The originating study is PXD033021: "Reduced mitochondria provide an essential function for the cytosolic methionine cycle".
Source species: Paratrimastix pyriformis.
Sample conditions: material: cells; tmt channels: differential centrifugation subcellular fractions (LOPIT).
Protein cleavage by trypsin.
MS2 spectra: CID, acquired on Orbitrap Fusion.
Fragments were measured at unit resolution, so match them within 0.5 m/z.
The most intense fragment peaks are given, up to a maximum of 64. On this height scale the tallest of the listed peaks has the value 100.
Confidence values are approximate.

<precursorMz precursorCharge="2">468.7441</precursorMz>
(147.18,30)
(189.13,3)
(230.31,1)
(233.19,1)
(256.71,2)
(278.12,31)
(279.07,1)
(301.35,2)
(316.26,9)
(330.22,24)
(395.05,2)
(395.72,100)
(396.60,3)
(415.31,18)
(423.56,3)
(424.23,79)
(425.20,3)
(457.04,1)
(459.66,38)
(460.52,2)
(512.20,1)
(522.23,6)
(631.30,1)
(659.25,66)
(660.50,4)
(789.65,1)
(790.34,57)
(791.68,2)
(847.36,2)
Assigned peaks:
147.18  y2 +GA
278.12  y3 +M
522.23  y5 +PF
415.31  b2 +[TMT6plex]-AN
659.25  b4 +PF
790.34  b5 +M
459.66  parent-H2O++
Best hit: [TMT6plex]-ANPFMGA, almost certain, 99%
Elemental formula: C39[13C]4H66N9[15N]O11S
Calculated monoisotopic mass: 935.4738 Da
Precursor mass error: -0.1 ppm
Backbone bonds with an ion: 3 of 6
Protein match: 40S ribosomal protein S23 (PAPYR_5331, A0ABQ8UK59)
Termini: one end was not made by the enzyme